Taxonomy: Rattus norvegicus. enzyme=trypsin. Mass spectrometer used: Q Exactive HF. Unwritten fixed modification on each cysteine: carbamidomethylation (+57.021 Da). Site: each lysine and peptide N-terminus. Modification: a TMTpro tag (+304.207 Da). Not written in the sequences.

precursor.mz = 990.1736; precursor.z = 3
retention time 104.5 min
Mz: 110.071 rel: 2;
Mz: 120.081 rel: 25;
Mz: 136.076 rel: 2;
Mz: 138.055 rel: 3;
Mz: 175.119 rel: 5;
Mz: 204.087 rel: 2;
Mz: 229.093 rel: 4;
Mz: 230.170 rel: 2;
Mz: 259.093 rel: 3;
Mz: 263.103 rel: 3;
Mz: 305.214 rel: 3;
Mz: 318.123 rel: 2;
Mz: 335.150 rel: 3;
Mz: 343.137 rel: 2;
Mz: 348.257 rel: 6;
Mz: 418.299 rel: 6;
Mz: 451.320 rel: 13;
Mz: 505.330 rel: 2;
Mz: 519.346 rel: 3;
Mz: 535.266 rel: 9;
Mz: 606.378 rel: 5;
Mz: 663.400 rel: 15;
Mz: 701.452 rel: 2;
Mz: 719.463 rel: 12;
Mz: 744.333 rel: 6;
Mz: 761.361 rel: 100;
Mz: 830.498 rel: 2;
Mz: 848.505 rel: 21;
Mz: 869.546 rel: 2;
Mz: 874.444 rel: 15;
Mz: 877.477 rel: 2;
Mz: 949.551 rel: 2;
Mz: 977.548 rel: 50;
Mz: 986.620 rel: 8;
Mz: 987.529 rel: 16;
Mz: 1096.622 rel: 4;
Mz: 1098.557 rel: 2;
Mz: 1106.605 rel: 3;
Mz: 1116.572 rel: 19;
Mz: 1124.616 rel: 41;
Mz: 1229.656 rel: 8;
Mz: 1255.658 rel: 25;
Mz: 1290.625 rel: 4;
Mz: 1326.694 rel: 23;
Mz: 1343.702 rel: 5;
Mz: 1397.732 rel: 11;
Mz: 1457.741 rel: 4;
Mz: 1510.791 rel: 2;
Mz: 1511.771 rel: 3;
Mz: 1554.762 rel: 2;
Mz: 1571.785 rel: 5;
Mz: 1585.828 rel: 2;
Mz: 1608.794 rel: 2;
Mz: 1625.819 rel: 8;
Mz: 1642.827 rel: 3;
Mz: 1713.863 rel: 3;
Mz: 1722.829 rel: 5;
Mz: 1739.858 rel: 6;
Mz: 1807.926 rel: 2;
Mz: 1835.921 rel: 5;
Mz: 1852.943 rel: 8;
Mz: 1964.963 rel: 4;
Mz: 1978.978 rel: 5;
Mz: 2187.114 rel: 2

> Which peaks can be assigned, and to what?
175.119 (y1 +R) | 335.150 (y2 +C) | 535.266 (y4 +SL) | 761.361 (y6 +PE) | 874.444 (y7 +I) | 987.529 (y8 +L) | 1116.572 (y9 +E) | 1229.656 (y10 +L) | 1343.702 (y11 +N) | 1457.741 (y12 +N) | 1571.785 (y13 +N) | 1642.827 (y14 +A) | 1713.863 (y15 +A) | 418.299 (b1 +L) | 519.346 (b2 +T) | 606.378 (b3 +S) | 719.463 (b4 +L) | 848.505 (b5 +E) | 977.548 (b6 +E) | 1124.616 (b7 +F) | 1255.658 (b8 +M) | 1326.694 (b9 +A) | 1397.732 (b10 +A) | 1511.771 (b11 +N) | 1625.819 (b12 +N) | 1739.858 (b13 +N) | 1852.943 (b14 +L) | 318.123 (y2-NH3) | 744.333 (y6-NH3) | 1098.557 (y9-H2O) | 1554.762 (y13-NH3) | 701.452 (b4-H2O) | 830.498 (b5-H2O) | 1106.605 (b7-H2O) | 1608.794 (b12-NH3) | 1722.829 (b13-NH3) | 1835.921 (b14-NH3) | 1964.963 (b15-NH3) | 949.551 (a6) | 1096.622 (a7) | 229.093 (NN internal) | 259.093 (EE internal) | 343.137 (NNN internal) | 120.081 (imm F) | 305.214 (tag ion)

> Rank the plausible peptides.
LTSLEEFMAANNNLELIPESLCR
P(correct): 99%